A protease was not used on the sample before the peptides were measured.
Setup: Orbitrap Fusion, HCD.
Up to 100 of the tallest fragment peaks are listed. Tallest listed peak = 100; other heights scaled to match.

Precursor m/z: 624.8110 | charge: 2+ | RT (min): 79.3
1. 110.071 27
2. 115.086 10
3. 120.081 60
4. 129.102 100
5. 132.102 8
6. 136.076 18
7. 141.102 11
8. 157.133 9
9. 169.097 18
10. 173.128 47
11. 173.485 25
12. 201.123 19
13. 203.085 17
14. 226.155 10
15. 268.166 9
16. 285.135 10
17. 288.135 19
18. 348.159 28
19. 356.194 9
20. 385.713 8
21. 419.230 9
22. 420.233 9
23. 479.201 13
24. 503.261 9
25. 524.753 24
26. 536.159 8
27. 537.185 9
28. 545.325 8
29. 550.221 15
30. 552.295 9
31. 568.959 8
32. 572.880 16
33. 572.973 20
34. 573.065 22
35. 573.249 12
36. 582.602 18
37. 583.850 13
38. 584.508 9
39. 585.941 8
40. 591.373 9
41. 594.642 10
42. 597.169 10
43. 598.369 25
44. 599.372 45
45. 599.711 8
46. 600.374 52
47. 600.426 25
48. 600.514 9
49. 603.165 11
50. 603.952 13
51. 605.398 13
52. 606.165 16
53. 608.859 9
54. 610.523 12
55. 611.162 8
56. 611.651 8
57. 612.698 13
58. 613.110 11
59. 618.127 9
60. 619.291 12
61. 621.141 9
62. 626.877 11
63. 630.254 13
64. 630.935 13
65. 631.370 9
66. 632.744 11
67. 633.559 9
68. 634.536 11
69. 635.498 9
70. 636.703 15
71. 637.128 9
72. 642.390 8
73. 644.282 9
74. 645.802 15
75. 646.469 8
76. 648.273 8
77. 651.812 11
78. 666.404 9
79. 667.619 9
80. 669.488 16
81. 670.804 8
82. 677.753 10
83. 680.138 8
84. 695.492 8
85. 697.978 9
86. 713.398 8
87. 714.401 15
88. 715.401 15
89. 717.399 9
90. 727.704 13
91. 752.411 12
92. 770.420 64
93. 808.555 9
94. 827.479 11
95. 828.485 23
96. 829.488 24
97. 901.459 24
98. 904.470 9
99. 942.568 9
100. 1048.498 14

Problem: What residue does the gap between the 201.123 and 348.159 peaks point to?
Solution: With a residue mass of 147.035, methionine (M) with oxidation matches the gap of 147.036.

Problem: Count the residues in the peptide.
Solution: It has 11 residues.

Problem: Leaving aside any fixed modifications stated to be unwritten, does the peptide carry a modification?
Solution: Yes, it has oxidation on M3.

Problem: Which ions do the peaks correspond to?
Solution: 356.194 (y3 +HTV); 503.261 (y4 +F); 770.420 (y7 +PAV); 385.713 (y7^2+); 901.459 (y8 +M); 1048.498 (y9 +M[+15.9949]); 524.753 (y9^2+); 201.123 (b2 +SL); 348.159 (b3 +M[+15.9949]); 479.201 (b4 +M); 752.411 (y7-18); 173.128 (a2); 268.166 (internal PAV); 552.295 (internal PAVFH); 110.071 (imm H); 120.081 (imm F)

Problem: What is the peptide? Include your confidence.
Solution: SLM[+15.9949]MPAVFHTV
How sure: 99%

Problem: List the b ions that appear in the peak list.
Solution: b2, b3 and b4.

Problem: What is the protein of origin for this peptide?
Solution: RB1-inducible coiled-coil protein 1 (RB1CC1, Q8TDY2), residues 105 to 115.

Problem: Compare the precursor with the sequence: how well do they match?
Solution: Theory gives m/z 624.8094; the error is then +2.6 ppm.

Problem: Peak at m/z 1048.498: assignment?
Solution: Assignment for m/z 1048.498: y9, i.e. the last 9 residues (MMPAVFHTV), charge 1+.